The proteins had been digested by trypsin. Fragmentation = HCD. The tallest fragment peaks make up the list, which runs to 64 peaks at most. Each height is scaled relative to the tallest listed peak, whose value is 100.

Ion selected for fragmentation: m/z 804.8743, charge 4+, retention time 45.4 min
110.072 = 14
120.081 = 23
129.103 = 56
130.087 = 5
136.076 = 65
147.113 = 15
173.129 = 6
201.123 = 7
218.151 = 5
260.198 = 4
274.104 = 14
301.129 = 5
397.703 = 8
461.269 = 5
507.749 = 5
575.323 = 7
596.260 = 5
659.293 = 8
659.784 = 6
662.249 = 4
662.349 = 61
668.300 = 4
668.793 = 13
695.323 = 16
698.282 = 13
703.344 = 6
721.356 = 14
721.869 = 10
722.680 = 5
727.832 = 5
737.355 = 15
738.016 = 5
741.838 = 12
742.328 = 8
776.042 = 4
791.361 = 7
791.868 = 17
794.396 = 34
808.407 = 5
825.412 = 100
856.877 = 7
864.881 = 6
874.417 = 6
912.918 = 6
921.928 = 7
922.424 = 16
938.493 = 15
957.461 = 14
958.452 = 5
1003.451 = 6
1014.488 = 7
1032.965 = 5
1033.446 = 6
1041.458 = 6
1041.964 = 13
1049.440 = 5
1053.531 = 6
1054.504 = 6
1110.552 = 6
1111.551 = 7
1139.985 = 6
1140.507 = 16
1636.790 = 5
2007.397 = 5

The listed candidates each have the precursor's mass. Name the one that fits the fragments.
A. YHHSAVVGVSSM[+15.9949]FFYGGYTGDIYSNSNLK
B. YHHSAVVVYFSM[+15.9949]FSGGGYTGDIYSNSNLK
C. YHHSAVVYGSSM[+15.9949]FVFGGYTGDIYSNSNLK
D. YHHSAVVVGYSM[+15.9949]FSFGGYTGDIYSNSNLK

It is C, YHHSAVVYGSSM[+15.9949]FVFGGYTGDIYSNSNLK. Matched b and y ion counts: 18 for A, 18 for B, 24 for C and 19 for D.

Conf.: 0.99
Identified fragments:
110.072: imm. H
120.081: imm. F
129.103: y1-H2O
130.087: y1-NH3
136.076: imm. Y
147.113: y1
260.198: y2
274.104: internal TGD
301.129: b2
397.703: b7^2+
461.269: y4
507.749: b9^2+
575.323: y5
596.260: b5
659.293: b12-H2O^2+
662.349: y6
668.300: b12^2+
695.323: b6
741.838: b13^2+
791.361: b14^2+
794.396: b7
825.412: y7
864.881: b15^2+
912.918: b17-H2O^2+
921.928: b17^2+
938.493: y8
957.461: b8
1003.451: b18^2+
1014.488: b9
1053.531: y9
1110.552: y10
1111.551: y10 iso1
1139.985: b21^2+